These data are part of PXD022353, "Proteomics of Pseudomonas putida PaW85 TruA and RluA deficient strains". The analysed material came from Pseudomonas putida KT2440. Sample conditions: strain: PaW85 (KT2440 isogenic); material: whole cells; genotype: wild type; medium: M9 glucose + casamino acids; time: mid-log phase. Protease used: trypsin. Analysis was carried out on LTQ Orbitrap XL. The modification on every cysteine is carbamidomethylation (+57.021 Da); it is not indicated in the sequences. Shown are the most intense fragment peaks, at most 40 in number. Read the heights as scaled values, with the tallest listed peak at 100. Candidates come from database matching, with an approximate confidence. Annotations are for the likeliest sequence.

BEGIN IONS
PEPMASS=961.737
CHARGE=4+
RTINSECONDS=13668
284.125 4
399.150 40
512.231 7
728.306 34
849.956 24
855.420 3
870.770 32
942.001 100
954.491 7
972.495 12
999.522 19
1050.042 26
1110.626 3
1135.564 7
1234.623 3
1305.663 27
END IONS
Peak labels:
mz,ion
1110.626,y10
849.956,y16^2
942.001,y18^2 +PS
999.522,y19^2 +D
1050.042,y20^2 +T
1305.663,y25^2
870.770,y25^3
972.495,b10
1135.564,b11 +Y
1234.623,b12 +V
855.420,b9-18
954.491,b10-18
284.125,int. PAD
399.150,int. PADD
512.231,int. PADDL
Rank 1: EGSITSVQAVYVPADDLTDPSPATTFAHLDATVVLSR
Reliability: tentative